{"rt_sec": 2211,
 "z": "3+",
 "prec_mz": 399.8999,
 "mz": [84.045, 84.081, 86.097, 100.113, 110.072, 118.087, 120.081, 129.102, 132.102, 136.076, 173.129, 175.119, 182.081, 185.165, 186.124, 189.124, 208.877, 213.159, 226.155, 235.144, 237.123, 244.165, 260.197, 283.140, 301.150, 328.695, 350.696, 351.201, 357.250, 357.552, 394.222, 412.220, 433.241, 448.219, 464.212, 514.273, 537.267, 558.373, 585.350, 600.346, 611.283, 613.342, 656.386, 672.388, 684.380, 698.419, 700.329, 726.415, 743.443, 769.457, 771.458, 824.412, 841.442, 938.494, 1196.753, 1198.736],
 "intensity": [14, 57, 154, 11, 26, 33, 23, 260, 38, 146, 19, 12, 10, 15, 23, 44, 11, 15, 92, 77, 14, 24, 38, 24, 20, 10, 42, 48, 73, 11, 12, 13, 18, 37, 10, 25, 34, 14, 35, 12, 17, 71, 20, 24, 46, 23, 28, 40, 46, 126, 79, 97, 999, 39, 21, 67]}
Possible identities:
1. RRHLYDPKL 99%
Precursor mass error: +0.0 ppm; Explained intensity: 56%; Bond coverage: 4 of 8; Measured neutral mass: 1196.678 Da
Ion assignments:
| m/z | ion |
|---|---|
| 84.081 | imm. K-NH3 |
| 86.097 | imm. L/I |
| 110.072 | imm. H |
| 132.102 | y1 |
| 136.076 | imm. Y |
| 226.155 | int(PK) |
| 260.197 | y2 |
| 357.250 | y3 |
| 394.222 | p-NH3(3+) |
| 412.220 | b6-H2O(2+) |
| 433.241 | b3-NH3 |
| 698.419 | a5 |
| 726.415 | b5 |
| 824.412 | b6-NH3 |
| 841.442 | b6 |
| 938.494 | b7 |

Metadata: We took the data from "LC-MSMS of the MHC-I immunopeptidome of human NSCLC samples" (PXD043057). Source species: Homo sapiens. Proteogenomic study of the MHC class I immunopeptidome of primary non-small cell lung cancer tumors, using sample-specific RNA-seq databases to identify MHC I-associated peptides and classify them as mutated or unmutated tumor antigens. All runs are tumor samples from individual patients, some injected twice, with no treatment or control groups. Sample conditions: material: lung tumor tissue; clinical group: non-small cell lung carcinoma; extract: MHC class I immunoprecipitation (W6/32), eluted peptides. The peptides were analyzed without enzymatic digestion. Acquired on orbitrap.